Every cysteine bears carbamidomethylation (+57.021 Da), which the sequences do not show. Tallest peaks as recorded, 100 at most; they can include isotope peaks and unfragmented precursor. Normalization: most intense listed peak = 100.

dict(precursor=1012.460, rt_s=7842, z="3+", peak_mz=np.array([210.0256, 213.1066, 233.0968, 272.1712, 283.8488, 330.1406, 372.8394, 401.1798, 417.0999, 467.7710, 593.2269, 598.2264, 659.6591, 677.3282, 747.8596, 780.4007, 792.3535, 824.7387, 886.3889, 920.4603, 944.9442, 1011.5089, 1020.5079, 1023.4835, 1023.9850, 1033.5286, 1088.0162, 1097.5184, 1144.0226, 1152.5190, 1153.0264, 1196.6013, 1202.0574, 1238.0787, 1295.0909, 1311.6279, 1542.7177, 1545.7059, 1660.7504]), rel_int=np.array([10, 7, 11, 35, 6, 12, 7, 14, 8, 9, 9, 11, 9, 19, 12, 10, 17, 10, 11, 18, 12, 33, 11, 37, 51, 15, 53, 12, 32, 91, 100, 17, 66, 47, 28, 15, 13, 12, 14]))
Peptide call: MTSQNAVEEGTVQDYADYLKDTSQWR
Estimated confidence: 0.99
Competing matches: none
Modified residues: none | Theoretical neutral mass: 3034.3614 Da | Matched intensity: 65% | Bond coverage: 13 of 25 | From protein: Uncharacterized helicase C28H8.3 (C28H8.3, Q09475) | Location: 488-513 | Protein's organism: Caenorhabditis elegans | Observed mass: 3034.358 Da | Order not fixed by the main ion series: M1-T2, S3-A6, G10-Q13, Y15-A16, T22-R26
Assigned peaks:
233.0968	b2
330.1406	internal SQN
677.3282	y5
792.3535	y6
886.3889	y14-NH3²⁺
920.4603	y7
1023.4835	y17²⁺
1023.9850	y17²⁺ isotope
1033.5286	y8
1088.0162	y18²⁺
1144.0226	y19-NH3²⁺
1152.5190	y19²⁺
1153.0264	y19²⁺ isotope
1196.6013	y9
1202.0574	y20²⁺
1311.6279	y10
1545.7059	y12
1660.7504	y13

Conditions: The analysed material came from Caenorhabditis elegans. Recorded for this sample: material: whole worms; extract: tryptic digest of worm lysate. The peptides come from proteins digested with trypsin. Instrument used: Q Exactive.